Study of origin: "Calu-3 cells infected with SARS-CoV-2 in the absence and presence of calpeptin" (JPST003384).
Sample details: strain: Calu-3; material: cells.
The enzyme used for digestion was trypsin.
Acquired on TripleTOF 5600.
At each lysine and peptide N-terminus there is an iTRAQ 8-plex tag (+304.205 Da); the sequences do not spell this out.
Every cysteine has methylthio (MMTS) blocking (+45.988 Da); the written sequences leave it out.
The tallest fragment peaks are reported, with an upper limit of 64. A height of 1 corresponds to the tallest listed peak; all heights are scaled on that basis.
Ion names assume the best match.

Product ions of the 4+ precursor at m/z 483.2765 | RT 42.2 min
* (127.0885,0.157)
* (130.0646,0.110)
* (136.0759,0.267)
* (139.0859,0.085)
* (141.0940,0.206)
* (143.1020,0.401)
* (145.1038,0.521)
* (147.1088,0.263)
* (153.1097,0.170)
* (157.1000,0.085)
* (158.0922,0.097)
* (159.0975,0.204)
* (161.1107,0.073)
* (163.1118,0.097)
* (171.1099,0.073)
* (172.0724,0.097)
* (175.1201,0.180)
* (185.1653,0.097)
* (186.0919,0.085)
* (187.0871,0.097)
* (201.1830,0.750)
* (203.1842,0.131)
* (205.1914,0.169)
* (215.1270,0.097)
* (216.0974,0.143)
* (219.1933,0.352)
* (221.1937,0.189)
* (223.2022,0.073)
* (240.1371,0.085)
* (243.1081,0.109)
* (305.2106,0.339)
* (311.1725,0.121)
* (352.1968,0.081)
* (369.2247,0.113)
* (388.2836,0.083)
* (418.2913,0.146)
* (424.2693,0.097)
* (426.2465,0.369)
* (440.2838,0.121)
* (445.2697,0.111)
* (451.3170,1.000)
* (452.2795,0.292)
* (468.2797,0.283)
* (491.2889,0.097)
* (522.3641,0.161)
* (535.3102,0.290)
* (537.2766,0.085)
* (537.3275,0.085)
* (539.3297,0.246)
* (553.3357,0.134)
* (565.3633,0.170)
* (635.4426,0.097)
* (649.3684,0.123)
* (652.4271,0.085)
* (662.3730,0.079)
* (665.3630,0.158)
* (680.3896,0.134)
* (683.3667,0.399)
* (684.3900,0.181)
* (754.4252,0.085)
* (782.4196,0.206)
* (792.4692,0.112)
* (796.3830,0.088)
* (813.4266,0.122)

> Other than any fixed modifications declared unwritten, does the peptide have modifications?
No modification to report.

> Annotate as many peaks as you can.
y1 at 451.3170, y2 at 565.3633, y3 at 680.3896, b1 at 468.2797, b3 at 683.3667, b4 at 782.4196, y3-H2O at 662.3730, b3-H2O at 665.3630, a1 at 440.2838, int. ANG at 243.1081, immonium Y at 136.0759, whole tag at 305.2106

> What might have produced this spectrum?
YSQVLANGLDNK
Chance of being right: 99%

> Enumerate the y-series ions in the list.
y1, y2 and y3.

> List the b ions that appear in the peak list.
b1, b3 and b4.

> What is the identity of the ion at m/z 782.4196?
The signal at m/z 782.4196 corresponds to b4, namely the first 4 residues (YSQV), charge 1+.

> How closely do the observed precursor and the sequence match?
By calculation the m/z is 483.2768, which means an error of -0.6 ppm.